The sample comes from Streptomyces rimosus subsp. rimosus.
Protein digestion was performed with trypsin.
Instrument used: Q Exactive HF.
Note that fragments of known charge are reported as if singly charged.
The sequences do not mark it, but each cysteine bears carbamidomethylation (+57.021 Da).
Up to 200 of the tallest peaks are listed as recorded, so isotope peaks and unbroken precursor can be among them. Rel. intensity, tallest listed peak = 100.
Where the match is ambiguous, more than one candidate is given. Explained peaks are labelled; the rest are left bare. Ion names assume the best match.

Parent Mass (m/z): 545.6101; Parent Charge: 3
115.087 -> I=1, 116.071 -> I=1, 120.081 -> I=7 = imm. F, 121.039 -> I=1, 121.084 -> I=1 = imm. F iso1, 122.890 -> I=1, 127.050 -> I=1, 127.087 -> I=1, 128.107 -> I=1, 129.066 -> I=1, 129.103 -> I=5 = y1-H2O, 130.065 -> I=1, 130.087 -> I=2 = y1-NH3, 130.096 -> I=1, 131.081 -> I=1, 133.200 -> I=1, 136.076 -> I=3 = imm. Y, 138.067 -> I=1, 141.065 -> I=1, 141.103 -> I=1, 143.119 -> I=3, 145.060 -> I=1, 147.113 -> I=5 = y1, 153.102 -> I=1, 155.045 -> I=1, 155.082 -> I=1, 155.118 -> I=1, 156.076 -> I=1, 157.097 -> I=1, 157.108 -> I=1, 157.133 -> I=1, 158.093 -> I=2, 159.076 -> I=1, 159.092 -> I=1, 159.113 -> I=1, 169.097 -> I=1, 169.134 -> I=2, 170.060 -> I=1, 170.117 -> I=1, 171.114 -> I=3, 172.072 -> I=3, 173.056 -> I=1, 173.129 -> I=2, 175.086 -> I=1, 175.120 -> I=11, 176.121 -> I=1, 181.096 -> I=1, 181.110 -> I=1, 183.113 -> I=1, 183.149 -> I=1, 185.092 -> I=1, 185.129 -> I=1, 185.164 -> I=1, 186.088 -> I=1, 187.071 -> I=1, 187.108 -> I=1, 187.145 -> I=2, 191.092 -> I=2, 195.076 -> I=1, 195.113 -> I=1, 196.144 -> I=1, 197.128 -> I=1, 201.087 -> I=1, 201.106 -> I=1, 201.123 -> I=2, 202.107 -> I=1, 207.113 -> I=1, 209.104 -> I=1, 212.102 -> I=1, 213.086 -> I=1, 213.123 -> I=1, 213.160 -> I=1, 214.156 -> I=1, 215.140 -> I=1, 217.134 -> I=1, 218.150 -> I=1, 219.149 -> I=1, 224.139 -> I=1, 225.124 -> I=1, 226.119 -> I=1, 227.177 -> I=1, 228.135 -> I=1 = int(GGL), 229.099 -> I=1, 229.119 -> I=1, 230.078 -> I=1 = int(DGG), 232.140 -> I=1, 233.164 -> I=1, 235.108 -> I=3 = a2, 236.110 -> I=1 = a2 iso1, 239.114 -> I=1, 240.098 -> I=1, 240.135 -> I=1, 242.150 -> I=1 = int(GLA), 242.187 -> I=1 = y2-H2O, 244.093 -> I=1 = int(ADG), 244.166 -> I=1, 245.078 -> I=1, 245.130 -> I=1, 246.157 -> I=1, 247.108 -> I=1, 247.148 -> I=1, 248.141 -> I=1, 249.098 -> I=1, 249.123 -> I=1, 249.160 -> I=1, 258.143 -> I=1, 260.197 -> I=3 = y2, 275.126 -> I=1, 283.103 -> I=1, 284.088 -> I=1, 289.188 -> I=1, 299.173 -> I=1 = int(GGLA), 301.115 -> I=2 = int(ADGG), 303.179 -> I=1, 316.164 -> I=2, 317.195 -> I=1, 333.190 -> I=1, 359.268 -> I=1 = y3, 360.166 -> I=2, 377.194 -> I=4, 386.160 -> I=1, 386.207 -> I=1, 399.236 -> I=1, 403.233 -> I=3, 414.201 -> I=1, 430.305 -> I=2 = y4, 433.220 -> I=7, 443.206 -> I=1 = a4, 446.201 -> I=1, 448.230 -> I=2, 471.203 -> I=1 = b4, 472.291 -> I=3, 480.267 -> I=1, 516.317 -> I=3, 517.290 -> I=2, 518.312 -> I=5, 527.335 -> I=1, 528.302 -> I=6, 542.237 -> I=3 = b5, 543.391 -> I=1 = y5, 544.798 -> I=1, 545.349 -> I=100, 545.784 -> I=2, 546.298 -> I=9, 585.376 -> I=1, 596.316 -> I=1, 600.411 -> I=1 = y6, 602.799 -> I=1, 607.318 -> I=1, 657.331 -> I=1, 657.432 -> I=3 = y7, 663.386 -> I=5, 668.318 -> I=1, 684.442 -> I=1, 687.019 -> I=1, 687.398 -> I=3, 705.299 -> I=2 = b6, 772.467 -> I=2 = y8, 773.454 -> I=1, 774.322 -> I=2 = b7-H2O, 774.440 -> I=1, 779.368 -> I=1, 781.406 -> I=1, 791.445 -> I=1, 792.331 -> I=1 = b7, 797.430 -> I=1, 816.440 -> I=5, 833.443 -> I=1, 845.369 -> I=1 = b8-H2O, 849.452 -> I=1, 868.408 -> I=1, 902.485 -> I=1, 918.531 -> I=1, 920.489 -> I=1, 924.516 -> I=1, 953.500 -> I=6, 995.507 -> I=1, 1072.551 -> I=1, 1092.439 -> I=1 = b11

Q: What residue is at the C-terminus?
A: The residue is lysine (K).

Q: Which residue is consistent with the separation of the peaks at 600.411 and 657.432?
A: The gap comes to 57.021. The residue that fits is glycine (G), residue mass 57.021.

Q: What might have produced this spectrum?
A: DFAHAYSADGGLAVLK
Assignment confidence: very strong, 99%
Also possible: nothing close

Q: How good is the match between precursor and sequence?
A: Expected m/z 545.6106; deviation -0.9 ppm.